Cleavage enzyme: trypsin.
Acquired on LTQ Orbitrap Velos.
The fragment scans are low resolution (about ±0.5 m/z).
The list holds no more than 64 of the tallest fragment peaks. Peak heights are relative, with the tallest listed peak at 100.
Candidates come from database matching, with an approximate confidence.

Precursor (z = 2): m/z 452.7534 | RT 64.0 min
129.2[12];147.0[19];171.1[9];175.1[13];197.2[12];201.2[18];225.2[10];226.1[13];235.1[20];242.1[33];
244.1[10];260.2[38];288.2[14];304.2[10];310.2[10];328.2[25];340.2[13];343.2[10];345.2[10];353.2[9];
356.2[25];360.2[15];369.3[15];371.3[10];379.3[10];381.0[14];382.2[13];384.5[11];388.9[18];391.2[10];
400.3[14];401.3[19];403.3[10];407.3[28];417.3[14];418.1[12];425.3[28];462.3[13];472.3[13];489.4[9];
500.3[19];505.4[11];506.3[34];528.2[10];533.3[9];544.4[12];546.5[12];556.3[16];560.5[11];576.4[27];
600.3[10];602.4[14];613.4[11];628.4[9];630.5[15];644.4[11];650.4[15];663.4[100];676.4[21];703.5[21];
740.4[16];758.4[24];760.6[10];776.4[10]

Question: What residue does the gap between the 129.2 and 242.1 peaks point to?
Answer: gap=112.9; residue=leucine or isoleucine (L/I); residue mass=113.1

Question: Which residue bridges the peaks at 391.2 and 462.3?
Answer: A gap of 71.1 fits alanine (A), residue mass 71.0.

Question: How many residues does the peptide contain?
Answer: It contains 9 residues.

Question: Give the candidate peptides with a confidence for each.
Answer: AGLSNAMIK [99%]

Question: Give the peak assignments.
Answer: b2 129.2, y1 147.0, b3 242.1, y2 260.2, y7++ 388.9, y3 391.2, y4 462.3, y5 576.4, y6 663.4, b8-H2O 740.4, b8 or y7-H2O 758.4, y7 776.4

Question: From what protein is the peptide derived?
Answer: DREV methyltransferase family protein (CGC20_7160, A0A504X686), residues 869 to 877 (shared; other genes: 3).

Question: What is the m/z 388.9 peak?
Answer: You are looking at y7++ at m/z 388.9, which corresponds to the last 7 residues (LSNAMIK), charge 2+.

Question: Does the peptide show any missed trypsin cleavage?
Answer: Missed cleavages: none.